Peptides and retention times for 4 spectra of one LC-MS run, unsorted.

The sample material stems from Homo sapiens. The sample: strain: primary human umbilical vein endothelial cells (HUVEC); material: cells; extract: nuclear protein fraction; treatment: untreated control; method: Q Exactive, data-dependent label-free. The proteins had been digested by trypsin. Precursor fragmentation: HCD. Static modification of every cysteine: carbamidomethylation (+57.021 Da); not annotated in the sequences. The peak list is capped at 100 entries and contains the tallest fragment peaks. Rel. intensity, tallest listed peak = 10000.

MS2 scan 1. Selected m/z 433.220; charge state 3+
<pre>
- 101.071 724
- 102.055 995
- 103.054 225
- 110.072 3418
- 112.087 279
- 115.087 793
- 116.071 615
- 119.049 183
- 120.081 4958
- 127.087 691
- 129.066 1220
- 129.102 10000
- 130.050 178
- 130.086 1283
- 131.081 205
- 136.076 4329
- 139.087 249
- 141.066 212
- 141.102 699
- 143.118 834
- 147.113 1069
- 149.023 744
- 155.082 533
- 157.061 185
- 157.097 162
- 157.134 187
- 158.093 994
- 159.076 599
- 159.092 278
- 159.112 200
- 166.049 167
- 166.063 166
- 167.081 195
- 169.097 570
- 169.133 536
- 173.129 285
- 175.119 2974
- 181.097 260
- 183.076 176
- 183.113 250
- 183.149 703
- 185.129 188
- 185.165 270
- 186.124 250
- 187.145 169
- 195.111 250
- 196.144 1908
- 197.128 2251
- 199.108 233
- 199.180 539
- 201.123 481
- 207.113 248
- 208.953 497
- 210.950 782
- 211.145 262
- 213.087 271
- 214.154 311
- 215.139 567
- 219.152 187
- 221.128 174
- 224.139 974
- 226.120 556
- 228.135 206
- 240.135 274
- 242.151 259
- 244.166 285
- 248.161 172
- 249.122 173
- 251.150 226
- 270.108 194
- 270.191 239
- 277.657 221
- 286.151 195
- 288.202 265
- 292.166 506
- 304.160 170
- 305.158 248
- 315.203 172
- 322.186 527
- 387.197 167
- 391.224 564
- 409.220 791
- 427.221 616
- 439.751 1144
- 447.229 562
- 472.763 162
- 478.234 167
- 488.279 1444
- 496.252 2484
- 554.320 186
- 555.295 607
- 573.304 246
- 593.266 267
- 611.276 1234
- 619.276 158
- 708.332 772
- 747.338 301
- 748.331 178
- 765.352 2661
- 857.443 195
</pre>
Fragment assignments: 175.119 (y1), 322.186 (y2), 409.220 (y3), 496.252 (y4), 611.276 (y5), 708.332 (y6), 765.352 (y7), 447.229 (y8^2), 242.151 (b2), 158.093 (y1-17), 305.158 (y2-17), 593.266 (y5-18), 747.338 (y7-18), 748.331 (y7-17), 224.139 (b2-18), 573.304 (b5-17), 101.071 (a1), 214.154 (a2), 427.221 (precursor-18^3), 270.108 (int GPD), 112.087 (imm. R-17), 120.081 (imm. F), 136.076 (imm. Y)
Candidates, best first:
  QIYKGPDSSFR (0.90)
RT (min): 15.3

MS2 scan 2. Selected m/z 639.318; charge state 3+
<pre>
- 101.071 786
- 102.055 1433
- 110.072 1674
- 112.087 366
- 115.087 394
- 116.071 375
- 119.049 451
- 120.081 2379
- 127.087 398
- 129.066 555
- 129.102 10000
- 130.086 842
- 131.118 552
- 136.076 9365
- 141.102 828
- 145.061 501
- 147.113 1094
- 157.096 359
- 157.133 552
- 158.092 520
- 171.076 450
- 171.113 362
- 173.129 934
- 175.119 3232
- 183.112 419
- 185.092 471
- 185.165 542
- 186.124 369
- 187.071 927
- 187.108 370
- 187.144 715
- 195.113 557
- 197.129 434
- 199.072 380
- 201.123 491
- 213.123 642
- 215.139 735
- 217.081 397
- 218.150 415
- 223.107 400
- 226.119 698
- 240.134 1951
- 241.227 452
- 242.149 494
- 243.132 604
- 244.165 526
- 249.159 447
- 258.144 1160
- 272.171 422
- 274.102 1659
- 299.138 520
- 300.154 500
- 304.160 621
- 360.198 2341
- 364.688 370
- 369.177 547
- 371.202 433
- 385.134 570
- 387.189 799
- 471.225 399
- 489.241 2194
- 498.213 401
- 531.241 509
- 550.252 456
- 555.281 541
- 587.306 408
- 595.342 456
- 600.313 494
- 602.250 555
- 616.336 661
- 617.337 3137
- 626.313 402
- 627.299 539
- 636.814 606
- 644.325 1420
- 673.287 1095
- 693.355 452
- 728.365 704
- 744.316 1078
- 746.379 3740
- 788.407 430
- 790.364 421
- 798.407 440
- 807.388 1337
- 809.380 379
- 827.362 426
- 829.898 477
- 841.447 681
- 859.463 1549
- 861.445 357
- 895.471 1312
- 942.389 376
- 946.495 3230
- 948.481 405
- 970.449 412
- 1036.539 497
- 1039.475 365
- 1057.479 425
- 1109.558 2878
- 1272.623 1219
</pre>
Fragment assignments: 175.119 (y1), 360.198 (y3), 489.241 (y4), 617.337 (y5), 746.379 (y6), 859.463 (y7), 946.495 (y8), 1109.558 (y9), 555.281 (y9^2), 1272.623 (y10), 636.814 (y10^2), 693.355 (y11^2), 829.898 (y14^2), 258.144 (b2), 531.241 (b5), 644.325 (b6), 807.388 (b7), 970.449 (b8), 1057.479 (b9), 158.092 (y1-17), 600.313 (y5-17), 728.365 (y6-18), 364.688 (y6-18^2), 841.447 (y7-18), 240.134 (b2-18), 626.313 (b6-18), 627.299 (b6-17), 790.364 (b7-17), 1039.475 (b9-18), 145.061 (int SG), 173.129 (int SI-28), 183.112 (int SI-18), 187.071 (int GE), 199.072 (int ES-18), 201.123 (int SI), 215.139 (int EL-28), 217.081 (int ES), 243.132 (int EL), 274.102 (int ESG), 300.154 (int GEL), 369.177 (int EKE-18), 387.189 (int EKE), 101.071 (imm. Q), 102.055 (imm. E), 112.087 (imm. R-17), 136.076 (imm. Y)
Candidates, best first:
  KESGELYYSIEKEGQR (0.99)
RT (min): 26.9

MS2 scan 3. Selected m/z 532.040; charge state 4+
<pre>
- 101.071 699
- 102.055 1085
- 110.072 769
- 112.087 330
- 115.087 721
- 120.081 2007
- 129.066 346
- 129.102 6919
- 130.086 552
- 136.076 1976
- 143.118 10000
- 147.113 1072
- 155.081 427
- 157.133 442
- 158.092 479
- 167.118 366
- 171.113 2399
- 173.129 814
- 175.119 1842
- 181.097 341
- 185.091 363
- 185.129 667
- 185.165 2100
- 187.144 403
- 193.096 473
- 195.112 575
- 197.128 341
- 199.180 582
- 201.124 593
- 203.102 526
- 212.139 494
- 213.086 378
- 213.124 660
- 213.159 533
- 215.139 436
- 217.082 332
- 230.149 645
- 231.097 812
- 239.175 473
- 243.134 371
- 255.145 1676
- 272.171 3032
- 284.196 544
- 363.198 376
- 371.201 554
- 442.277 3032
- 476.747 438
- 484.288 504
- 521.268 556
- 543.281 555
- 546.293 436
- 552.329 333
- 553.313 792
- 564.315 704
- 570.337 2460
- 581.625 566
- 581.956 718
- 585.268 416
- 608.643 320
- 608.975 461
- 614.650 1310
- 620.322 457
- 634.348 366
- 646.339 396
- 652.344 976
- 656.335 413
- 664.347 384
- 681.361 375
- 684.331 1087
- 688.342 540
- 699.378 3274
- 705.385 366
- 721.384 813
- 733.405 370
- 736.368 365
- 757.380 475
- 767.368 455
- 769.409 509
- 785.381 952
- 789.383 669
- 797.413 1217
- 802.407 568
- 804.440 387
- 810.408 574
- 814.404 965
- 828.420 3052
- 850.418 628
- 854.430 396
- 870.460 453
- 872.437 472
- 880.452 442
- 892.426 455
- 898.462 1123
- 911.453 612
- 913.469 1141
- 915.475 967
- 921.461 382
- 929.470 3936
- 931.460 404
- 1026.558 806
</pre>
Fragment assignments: 175.119 (y1), 272.171 (y2), 442.277 (y4), 570.337 (y5), 699.378 (y6), 828.420 (y7), 929.470 (y8), 736.368 (y13^2), 543.281 (y14^3), 581.625 (y15^3), 921.461 (y16^2), 614.650 (y16^3), 652.344 (y17^3), 171.113 (b2), 284.196 (b3), 158.092 (y1-17), 255.145 (y2-17), 553.313 (y5-17), 681.361 (y6-18), 810.408 (y7-18), 911.453 (y8-18), 143.118 (a2), 185.091 (int PS), 185.165 (int LV-28), 203.102 (int ET-28), 212.139 (int TK-18), 213.086 (int ET-18), 213.159 (int LV), 217.082 (int SE), 230.149 (int TK), 231.097 (int ET), 371.201 (int VDR), 484.288 (int LVDR), 101.071 (imm. Q), 102.055 (imm. E), 112.087 (imm. R-17), 581.956 (y15^3 isotope)
Candidates, best first:
  GLLVDRPSETKTEEQGIPR (0.90)
RT (min): 39.1

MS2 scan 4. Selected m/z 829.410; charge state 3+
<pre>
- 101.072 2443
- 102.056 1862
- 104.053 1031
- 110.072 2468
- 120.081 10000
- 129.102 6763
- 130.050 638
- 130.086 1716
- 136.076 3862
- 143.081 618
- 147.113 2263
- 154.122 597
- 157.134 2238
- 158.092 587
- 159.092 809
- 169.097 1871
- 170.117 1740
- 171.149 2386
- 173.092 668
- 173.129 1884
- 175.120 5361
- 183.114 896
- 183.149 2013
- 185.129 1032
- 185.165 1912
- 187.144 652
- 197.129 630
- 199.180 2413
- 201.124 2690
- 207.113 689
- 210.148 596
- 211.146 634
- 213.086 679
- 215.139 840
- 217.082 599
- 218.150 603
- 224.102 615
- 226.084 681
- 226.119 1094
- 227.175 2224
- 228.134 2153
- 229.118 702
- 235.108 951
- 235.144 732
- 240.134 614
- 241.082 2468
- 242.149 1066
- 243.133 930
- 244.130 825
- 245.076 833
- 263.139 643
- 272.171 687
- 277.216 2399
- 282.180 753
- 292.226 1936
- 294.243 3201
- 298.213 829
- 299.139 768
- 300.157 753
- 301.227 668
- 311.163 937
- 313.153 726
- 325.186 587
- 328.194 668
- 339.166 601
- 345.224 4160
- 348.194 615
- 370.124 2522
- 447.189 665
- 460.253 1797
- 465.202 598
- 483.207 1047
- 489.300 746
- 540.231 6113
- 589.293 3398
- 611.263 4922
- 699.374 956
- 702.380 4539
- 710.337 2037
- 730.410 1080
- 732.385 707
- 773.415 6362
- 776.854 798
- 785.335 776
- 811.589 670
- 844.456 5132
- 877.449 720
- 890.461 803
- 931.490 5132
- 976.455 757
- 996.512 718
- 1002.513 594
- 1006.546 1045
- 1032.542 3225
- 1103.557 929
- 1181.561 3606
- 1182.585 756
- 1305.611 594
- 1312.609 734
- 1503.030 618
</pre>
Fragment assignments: 175.120 (y1), 345.224 (y3), 460.253 (y4), 589.293 (y5), 702.380 (y6), 773.415 (y7), 844.456 (y8), 931.490 (y9), 1032.542 (y10), 1103.557 (y11), 1002.513 (y20^2), 241.082 (b2), 370.124 (b3), 483.207 (b4), 540.231 (b5), 611.263 (b6), 710.337 (b7), 1181.561 (b11), 1312.609 (b12), 158.092 (y1-17), 328.194 (y3-17), 465.202 (b4-18), 213.086 (a2), 226.119 (int AAT-18), 228.134 (int GAV), 242.149 (int LGA), 244.130 (int AAT), 300.157 (int ELG), 101.072 (imm. Q), 102.056 (imm. E), 104.053 (imm. M)
Candidates, best first:
  [Gln->pyro-Glu]-QEELGAVVDKEMAATSAAIEDAVR (0.99)
RT (min): 234.2